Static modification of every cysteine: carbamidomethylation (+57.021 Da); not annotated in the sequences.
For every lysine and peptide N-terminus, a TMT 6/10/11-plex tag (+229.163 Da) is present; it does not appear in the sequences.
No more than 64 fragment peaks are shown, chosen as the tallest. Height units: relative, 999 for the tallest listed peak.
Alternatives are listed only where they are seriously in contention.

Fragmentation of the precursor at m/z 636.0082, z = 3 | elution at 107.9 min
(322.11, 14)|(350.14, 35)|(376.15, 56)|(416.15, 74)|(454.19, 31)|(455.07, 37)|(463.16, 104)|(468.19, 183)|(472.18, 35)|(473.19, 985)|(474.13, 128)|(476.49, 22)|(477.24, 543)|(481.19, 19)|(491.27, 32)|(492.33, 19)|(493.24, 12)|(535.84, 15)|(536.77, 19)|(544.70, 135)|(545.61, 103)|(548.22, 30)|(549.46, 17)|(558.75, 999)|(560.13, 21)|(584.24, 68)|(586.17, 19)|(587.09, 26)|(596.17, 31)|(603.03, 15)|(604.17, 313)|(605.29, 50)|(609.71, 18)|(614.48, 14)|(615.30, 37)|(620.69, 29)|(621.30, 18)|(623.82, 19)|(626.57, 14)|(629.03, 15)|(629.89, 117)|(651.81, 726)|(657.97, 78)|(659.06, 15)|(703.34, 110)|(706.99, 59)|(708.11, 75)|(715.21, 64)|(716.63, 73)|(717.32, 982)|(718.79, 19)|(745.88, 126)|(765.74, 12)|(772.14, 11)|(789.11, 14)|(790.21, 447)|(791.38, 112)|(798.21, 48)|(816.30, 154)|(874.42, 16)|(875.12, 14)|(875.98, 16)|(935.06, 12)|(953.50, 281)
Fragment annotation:
- y1, 376.15
- y2, 473.19
- y3, 604.17
- y4, 790.21
- y7(2+), 596.17
- y9(2+), 745.88
- b2, 416.15
- b4, 715.21
- b5, 816.30
- b7(2+), 558.75
- b8(2+), 651.81
- b9(2+), 717.32
- b3-H2O, 584.24
- b6-H2O(2+) or y5-H2O(2+), 468.19
- y5(2+) or b6(2+), 477.24
- y5 or b6, 953.50
- prec-H2O(3+), 629.89
- y2 M+1, 474.13
- y3 M+1, 605.29
- y4 M+1, 791.38
Interpretation: ADWLTHYWMPK, confident, 99%
Modifications: only the fixed ones; Elemental formula: C86[13C]8H134N18[15N]2O20S; Calculated mass: 1905.0013 Da; Precursor error: +0.8 ppm; Matched intensity: 81%; Protein match: Asparagine synthetase [glutamine-hydrolyzing] (Asns, Q61024); Protein's organism: Mus musculus

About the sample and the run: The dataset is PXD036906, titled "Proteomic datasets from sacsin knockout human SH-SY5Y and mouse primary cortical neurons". This sample is of Mus musculus origin. Digestion was done with trypsin. Fragmentation: CID. Expect fragment mass errors of up to 0.5 m/z.